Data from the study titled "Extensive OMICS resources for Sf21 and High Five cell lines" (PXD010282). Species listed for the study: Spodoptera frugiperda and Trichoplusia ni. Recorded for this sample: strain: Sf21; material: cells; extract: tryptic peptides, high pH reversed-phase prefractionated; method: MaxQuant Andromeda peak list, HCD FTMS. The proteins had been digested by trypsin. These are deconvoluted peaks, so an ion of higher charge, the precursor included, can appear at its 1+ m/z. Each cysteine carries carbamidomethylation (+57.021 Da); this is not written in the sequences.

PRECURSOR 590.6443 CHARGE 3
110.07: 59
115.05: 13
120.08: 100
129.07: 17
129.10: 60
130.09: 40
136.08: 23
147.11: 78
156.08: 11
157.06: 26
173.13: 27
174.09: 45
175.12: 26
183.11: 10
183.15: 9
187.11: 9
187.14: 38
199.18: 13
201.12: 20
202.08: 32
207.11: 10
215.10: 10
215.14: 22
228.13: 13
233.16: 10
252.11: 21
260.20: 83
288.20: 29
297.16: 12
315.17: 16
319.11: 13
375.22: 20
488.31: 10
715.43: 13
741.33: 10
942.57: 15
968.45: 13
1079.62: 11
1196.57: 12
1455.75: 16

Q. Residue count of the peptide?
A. It contains 15 residues.

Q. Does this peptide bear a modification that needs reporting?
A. None.

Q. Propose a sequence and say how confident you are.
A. NSLFDNHNINLLDIK (confidence 99%)

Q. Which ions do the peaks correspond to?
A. imm(H) at 110.07, imm(F) at 120.08, y1-H2O+ at 129.10, y1-NH3+ at 130.09, y1+ at 147.11, internal SL-CO at 173.13, a2+ at 174.09, internal SL-H2O at 183.11, internal SL at 201.12, b2+ at 202.08, internal NI at 228.13, y2+ at 260.20, b3-H2O+ at 297.16, b3+ at 315.17, y3+ at 375.22, y4+ at 488.31, y6+ at 715.43, y8+ at 942.57, y9+ at 1079.62, y12+ at 1455.75

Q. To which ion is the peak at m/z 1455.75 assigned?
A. The peak at m/z 1455.75 belongs to y12+, i.e. the last 12 residues (FDNHNINLLDIK), charge 1+.

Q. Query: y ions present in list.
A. y1, y2, y3, y4, y6, y8, y9 and y12.